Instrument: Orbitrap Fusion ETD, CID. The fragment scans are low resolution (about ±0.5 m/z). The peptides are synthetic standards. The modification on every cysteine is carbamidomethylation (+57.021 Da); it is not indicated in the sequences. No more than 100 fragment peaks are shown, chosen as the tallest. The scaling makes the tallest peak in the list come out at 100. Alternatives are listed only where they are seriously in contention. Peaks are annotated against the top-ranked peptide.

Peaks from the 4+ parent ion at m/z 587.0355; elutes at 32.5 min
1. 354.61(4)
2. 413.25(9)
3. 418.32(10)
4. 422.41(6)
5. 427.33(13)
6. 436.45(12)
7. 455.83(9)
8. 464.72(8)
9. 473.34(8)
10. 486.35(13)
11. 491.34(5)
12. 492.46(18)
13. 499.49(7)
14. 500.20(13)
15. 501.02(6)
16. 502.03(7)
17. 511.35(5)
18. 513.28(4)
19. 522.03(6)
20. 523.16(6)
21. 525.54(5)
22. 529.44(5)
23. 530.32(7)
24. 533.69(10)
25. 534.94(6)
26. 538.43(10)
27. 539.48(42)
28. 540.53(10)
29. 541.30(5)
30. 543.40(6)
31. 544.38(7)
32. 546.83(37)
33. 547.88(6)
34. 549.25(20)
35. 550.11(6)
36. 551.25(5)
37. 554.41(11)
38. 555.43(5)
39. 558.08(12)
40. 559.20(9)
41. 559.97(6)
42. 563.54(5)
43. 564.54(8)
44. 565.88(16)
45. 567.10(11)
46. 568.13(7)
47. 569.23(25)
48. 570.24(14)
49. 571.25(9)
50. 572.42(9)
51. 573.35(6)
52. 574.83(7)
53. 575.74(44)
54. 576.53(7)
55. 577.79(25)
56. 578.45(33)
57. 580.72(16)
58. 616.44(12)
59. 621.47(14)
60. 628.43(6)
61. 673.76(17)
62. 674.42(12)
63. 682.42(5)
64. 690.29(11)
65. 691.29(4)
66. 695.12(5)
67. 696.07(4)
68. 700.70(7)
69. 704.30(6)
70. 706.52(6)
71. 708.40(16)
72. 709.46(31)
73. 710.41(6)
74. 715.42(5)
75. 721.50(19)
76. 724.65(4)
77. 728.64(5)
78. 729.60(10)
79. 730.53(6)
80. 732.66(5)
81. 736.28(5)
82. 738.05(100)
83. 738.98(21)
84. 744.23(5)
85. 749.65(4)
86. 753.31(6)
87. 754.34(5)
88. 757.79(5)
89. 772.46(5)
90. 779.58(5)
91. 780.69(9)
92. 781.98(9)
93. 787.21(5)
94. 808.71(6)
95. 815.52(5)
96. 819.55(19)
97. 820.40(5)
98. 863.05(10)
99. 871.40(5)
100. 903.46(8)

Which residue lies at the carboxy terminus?
Arginine [R].

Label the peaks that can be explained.
436.45 is b8^2+, 464.72 is b9^2+, 492.46 is y8^2+ or y13^3+, 500.20 is b10^2+, 546.83 is y14^3+, 558.08 is b11^2+, 575.74 is y15^3+, 616.44 is y10^2+, 621.47 is b6, 673.76 is y11^2+, 708.40 is b7, 709.46 is y12^2+, 738.05 is y13^2+, 819.55 is y14^2+, 863.05 is y15^2+, 871.40 is b8

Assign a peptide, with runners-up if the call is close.
#1 LHLGTVSYGADTM(ox)DEIQSHVR (prob. 0.99)

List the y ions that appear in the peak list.
y10, y11, y12, y13, y14 and y15.

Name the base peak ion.
At m/z 738.05 the ion is y13^2+, which denotes the last 13 residues (GADTMDEIQSHVR), charge 2+.